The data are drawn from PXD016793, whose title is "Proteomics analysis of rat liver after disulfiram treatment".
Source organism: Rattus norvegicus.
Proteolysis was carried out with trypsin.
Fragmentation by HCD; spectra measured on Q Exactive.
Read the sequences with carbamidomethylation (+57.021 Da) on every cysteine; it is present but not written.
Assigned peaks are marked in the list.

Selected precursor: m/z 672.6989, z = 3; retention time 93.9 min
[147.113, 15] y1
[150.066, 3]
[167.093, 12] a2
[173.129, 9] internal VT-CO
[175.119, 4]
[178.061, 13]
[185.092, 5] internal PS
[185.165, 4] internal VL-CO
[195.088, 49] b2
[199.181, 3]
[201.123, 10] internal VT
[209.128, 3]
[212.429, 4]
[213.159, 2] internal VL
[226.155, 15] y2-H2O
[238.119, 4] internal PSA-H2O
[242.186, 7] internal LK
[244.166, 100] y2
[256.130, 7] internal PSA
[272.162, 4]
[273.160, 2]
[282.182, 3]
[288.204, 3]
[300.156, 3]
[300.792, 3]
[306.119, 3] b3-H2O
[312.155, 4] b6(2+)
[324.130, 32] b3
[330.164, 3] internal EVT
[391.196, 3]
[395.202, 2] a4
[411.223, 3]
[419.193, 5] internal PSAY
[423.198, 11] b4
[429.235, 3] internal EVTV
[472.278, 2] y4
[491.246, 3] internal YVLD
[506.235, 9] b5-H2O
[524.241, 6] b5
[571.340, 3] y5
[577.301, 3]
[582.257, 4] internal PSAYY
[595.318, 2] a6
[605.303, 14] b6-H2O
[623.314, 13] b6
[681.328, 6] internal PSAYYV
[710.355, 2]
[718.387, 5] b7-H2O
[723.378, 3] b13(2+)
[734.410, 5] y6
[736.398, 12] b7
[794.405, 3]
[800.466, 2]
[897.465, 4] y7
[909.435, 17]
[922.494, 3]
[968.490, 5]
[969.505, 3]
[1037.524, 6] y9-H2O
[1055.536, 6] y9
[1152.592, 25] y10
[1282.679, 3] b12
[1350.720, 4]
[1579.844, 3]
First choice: GHEVTVLKPSAYYVLDPK [very strong, 99%]
Chemical formula: C94H146N22O27; Calculated mass: 2015.0728 Da; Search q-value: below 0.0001; Precursor neutral mass: 2015.075 Da; Stretches of unproven order: G1-H2, S10-A11, L15-D16